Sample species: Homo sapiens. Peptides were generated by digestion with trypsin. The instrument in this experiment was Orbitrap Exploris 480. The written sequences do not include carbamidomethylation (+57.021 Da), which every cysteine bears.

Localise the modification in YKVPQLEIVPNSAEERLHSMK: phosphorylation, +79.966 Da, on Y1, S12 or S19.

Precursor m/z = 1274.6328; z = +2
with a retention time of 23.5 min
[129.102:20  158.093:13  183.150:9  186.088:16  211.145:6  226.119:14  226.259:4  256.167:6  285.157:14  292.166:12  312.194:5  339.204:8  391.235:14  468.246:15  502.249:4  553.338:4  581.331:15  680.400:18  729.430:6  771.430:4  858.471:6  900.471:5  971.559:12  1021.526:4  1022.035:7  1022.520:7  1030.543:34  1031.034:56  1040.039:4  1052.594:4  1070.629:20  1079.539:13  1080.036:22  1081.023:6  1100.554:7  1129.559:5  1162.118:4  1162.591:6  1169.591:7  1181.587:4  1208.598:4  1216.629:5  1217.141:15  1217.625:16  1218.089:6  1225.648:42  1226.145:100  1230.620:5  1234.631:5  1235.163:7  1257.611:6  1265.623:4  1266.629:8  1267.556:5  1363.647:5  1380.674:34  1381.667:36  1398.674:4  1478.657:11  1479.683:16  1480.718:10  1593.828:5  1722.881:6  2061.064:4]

The assignment to S12 agrees with y4 at 502.249, y7 at 900.471 and y9 at 1100.554, while the assignment to S19 does not. Evidence: b3 at 391.235, b9 at 1070.629 and y18 2+ at 1079.539. Fits S12. Does not fit Y1. Site = S12; peptide = YKVPQLEIVPNS[Phospho]AEERLHSMK.

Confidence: confident
Marked peaks:
  1226.145 precursor-H3PO4 2+ M+1
  1225.648 precursor-H3PO4 2+
  1381.667 y12-H3PO4 M+1
  1380.674 y12-H3PO4
  1030.543 y18-H3PO4 2+
  1080.036 y18 2+ M+1
  1070.629 b9
  129.102 y1-H2O
  680.400 PQLEIV internal
  468.246 PQLE internal
  581.331 PQLEI internal
  391.235 b3
  1079.539 y18 2+
  971.559 b8
  292.166 b2
  1478.657 y12
  339.204 PQL internal
  1100.554 y9
  1169.591 y10-H3PO4
  858.471 b7
  729.430 b6
  1267.556 y10
  900.471 y7
  502.249 y4
  1265.623 precursor-H2O 2+
  771.430 y6